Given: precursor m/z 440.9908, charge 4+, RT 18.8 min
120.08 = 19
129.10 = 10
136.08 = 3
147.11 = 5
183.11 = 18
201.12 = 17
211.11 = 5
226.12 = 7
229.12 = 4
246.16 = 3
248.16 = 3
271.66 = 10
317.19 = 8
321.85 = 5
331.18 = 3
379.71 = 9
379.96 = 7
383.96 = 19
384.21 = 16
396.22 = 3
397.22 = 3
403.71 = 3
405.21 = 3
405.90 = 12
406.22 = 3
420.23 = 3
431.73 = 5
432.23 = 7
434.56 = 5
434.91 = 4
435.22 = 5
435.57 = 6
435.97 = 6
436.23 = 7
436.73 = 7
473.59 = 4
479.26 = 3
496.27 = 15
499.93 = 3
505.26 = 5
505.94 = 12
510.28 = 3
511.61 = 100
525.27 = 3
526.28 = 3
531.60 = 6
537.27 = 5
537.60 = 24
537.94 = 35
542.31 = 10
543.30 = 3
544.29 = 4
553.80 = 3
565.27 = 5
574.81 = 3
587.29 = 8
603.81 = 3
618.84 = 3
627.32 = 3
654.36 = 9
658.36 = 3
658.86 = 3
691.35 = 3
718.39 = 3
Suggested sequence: EVPQAASKTHGLPQAAR
Assignment confidence: firm
Close rivals: none close
Formula: C75H125N25O24
Calculated monoisotopic mass: 1759.9329 Da
Matched intensity: 45%
Bonds covered: 9 of 16
Observed mass: 1759.934 Da
Order not fixed by the main ion series: E1-V2, A6-K8, T9-L12, A16-R17
Labelled peaks: 511.61 -> y15 3+; 383.96 -> y15 4+; 201.12 -> a2; 384.21 -> y15 4+ 13C; 505.94 -> b15 3+; 542.31 -> y5; 271.66 -> y5 2+; 654.36 -> y13 2+; 317.19 -> y3; 436.73 -> parent-NH3 4+; 436.23 -> b4-H2O; 211.11 -> b2-H2O; 229.12 -> b2; 718.39 -> y14 2+; 618.84 -> y12 2+; 658.86 -> b13 2+; 246.16 -> y2; 479.26 -> y14 3+; 406.22 -> b8 2+; 574.81 -> y11-NH3 2+

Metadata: Recorded for this sample: run type: standard. Ions fragmented via HCD. No biological sample was used; the peptides were synthesised.